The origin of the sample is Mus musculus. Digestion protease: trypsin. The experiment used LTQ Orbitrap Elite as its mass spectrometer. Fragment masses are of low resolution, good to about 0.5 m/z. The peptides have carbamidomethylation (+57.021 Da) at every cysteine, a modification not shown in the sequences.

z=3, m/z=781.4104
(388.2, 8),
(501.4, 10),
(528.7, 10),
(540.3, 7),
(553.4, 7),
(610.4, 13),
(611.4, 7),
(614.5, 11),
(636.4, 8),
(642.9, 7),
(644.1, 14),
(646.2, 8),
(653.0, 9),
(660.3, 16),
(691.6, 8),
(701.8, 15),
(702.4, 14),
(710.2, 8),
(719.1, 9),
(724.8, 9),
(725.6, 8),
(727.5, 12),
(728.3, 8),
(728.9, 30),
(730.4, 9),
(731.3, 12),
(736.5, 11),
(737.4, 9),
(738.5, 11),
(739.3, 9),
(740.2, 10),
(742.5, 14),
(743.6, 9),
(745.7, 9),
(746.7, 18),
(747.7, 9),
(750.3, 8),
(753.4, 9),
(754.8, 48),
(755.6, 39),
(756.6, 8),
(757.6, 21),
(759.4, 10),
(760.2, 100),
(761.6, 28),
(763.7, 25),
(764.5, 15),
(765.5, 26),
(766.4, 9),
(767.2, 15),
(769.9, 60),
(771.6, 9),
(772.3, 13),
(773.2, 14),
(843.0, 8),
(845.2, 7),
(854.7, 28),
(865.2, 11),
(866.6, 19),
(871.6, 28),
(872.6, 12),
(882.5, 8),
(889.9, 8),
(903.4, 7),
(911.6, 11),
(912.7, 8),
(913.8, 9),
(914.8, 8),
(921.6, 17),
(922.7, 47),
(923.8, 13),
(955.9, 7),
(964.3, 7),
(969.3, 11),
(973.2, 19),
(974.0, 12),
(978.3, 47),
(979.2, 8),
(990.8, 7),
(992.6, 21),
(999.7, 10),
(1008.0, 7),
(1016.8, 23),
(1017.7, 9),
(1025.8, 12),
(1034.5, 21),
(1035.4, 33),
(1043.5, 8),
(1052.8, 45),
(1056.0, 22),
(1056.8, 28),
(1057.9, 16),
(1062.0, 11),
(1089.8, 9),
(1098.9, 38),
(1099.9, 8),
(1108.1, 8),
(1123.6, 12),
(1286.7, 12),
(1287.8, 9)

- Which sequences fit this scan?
  [Gln->pyro-Glu]-QKASTHETWAYGKEQILLQK 0.99

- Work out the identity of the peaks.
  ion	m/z
y4	501.4
b10-H2O^2	553.4
y5	614.5
b6	636.4
b11^2	644.1
y11^2	646.2
b13^2	736.5
y6	742.5
b7	765.5
b7+i	766.4
y14-H2O^2	845.2
b15^2	865.2
b8	866.6
y7	871.6
y7+i	872.6
b16^2	921.6
y15^2	922.7
y16-H2O^2	964.3
y16^2	973.2
b17^2	978.3
y8	999.7
y17^2	1016.8
y9	1056.8
y9+i	1057.9
b19^2	1098.9
b10	1123.6
b11	1286.7
b11+i	1287.8

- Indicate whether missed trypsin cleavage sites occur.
  Yes: after K2 and K13 (2 in all).

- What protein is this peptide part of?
  Alpha-actinin-2 (Actn2, Q9JI91), residues 408 to 427.

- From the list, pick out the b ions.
  b6, b7, b8, b10, b11, b13, b15, b16, b17 and b19.

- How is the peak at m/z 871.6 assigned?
  The ion at m/z 871.6 is y7, corresponding to the last 7 residues (EQILLQK), charge 1+.